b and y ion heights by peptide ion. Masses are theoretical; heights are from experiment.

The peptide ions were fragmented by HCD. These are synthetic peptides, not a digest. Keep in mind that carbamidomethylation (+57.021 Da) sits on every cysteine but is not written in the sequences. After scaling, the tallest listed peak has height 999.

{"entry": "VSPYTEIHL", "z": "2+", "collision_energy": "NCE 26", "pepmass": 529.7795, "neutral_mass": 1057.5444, "mz_values": [132.102, 187.108, 269.161, 284.160, 382.245, 388.203, 436.729, 447.224, 480.245, 511.287, 612.335, 677.314, 775.398, 872.451, 959.483], "intensity_values": [5, 86, 29, 1, 17, 6, 999, 2, 88, 11, 86, 1, 55, 173, 20], "label": ["y(1)", "b(2)", "y(2)", "b(3)", "y(3)", "y(6)^2", "y(7)^2", "b(4)", "y(8)^2", "y(4)", "y(5)", "b(6)", "y(6)", "y(7)", "y(8)"]}

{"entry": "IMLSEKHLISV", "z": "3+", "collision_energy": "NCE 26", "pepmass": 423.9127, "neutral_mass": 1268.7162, "mz_values": [118.086, 205.118, 245.132, 420.226, 456.761, 476.768, 513.303, 578.823, 839.444, 912.515], "intensity_values": [393, 999, 487, 123, 229, 225, 635, 810, 258, 477], "label": ["y(1)", "y(2)", "b(2)", "b(7)^2", "y(8)^2", "b(8)^2", "y(9)^2", "y(10)^2", "b(7)", "y(8)"]}

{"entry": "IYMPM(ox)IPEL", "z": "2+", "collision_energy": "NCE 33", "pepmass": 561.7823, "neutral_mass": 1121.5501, "mz_values": [132.102, 261.145, 277.155, 471.281, 652.283, 765.367], "intensity_values": [999, 129, 942, 324, 472, 430], "label": ["y(1)", "y(2)", "b(2)", "y(4)", "b(5)", "b(6)"]}

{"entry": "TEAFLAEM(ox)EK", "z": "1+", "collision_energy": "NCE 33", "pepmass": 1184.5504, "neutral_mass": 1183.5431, "mz_values": [147.113, 231.098, 276.155, 302.135, 423.191, 449.203, 552.233, 562.287, 623.271, 633.324, 736.355, 762.367, 883.423, 954.460], "intensity_values": [52, 216, 94, 999, 660, 451, 592, 278, 717, 261, 273, 242, 146, 156], "label": ["y(1)", "b(2)", "y(2)", "b(3)", "y(3)", "b(4)", "y(4)", "b(5)", "y(5)", "b(6)", "y(6)", "b(7)", "y(7)", "y(8)"]}

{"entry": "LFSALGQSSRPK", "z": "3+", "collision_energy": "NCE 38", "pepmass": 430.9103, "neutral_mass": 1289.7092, "mz_values": [147.113, 244.166, 261.160, 348.192, 351.698, 380.209, 400.267, 419.229, 436.751, 472.270, 487.299, 515.786, 574.331, 702.389, 717.393, 759.411, 872.495, 943.532, 1030.564], "intensity_values": [124, 154, 90, 25, 22, 85, 39, 20, 74, 14, 187, 20, 559, 187, 13, 999, 239, 83, 25], "label": ["y(1)", "y(2)", "b(2)", "b(3)", "y(6)^2", "y(7)^2", "y(3)", "b(4)", "y(8)^2", "y(9)^2", "y(4)", "y(10)^2", "y(5)", "y(6)", "b(7)", "y(7)", "y(8)", "y(9)", "y(10)"]}

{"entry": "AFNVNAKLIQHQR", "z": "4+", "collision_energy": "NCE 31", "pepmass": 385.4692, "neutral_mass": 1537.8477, "mz_values": [175.119, 219.113, 220.622, 284.651, 303.178, 341.193, 369.884, 397.735, 402.907, 440.236, 461.783, 497.301, 554.323, 568.295, 603.857, 660.878, 681.379, 794.463, 922.558, 993.595, 1107.638], "intensity_values": [488, 158, 91, 29, 347, 82, 51, 204, 113, 688, 493, 508, 999, 817, 350, 201, 921, 865, 175, 66, 47], "label": ["y(1)", "b(2)", "y(3)^2", "y(4)^2", "y(2)", "y(5)^2", "y(9)^3", "y(6)^2", "y(10)^3", "y(3)", "y(7)^2", "y(8)^2", "y(9)^2", "y(4)", "y(10)^2", "y(11)^2", "y(5)", "y(6)", "y(7)", "y(8)", "y(9)"]}

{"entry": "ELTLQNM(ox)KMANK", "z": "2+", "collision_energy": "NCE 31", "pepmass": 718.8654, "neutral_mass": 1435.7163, "mz_values": [147.113, 243.134, 261.156, 332.193, 344.182, 457.266, 463.233, 490.736, 547.278, 588.791, 591.328, 597.802, 645.813, 699.367, 738.364, 846.403, 852.407, 980.465, 1093.549, 1105.538, 1176.575, 1194.597, 1290.618], "intensity_values": [628, 883, 799, 601, 841, 82, 462, 269, 421, 87, 286, 999, 76, 65, 225, 59, 884, 733, 441, 196, 200, 451, 124], "label": ["y(1)", "b(2)", "y(2)", "y(3)", "b(3)", "b(4)", "y(4)", "y(8)^2", "y(9)^2", "b(10)^2", "y(5)", "y(10)^2", "b(11)^2", "b(6)", "y(6)", "b(7)", "y(7)", "y(8)", "y(9)", "b(9)", "b(10)", "y(10)", "b(11)"]}

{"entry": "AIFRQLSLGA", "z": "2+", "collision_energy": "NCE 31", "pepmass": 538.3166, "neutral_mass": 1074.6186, "mz_values": [147.076, 185.128, 260.160, 308.682, 347.193, 365.224, 408.740, 488.298, 493.793, 616.357, 729.441, 744.436, 816.473, 891.505, 929.557, 986.578, 1004.589], "intensity_values": [680, 170, 158, 22, 50, 28, 101, 148, 20, 150, 393, 86, 999, 549, 632, 138, 19], "label": ["y(2)", "b(2)", "y(3)", "b(5)^2", "y(4)", "b(6)^2", "b(7)^2", "b(4)", "b(9)^2", "b(5)", "b(6)", "y(7)", "b(7)", "y(8)", "b(8)", "b(9)", "y(9)"]}